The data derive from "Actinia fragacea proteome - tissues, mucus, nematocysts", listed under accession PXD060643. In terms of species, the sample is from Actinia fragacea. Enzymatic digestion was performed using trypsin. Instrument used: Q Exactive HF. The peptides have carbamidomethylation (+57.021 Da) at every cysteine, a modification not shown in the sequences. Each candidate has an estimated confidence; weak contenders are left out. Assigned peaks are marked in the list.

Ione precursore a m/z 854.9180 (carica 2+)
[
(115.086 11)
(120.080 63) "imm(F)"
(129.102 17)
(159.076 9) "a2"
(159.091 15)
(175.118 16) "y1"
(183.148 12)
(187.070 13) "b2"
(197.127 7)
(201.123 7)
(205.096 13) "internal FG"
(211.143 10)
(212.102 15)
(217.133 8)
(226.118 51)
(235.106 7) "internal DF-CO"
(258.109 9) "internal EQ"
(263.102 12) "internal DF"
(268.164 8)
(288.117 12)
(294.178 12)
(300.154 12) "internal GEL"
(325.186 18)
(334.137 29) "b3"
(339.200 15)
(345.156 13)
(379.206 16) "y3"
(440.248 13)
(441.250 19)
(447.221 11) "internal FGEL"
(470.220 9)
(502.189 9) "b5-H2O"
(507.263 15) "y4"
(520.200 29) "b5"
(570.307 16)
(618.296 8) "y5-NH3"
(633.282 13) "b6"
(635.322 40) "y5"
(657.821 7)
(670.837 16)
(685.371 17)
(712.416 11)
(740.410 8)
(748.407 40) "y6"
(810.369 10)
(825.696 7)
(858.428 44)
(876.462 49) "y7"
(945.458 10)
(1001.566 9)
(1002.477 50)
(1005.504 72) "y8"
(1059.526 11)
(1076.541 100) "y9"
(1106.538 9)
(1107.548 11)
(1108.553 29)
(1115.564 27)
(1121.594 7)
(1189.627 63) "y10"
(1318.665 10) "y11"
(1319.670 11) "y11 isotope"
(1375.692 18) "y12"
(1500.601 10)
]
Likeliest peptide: ADFGELAEQIQQGFR
Posterior probability: 0.99
Alternatives: none close
Elemental formula: C75H113N21O25 | Monoisotopic mass: 1707.8216 Da | Precursor error: -0.1 ppm | Explained intensity: 54% | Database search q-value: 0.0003 | Protein: H(+)-transporting two-sector ATPase (LOC116298244, A0A6P8IB06) | Position in protein: 603-617 | Observed mass: 1707.821 Da | Residues whose order the peaks leave open: A1-D2, G13-F14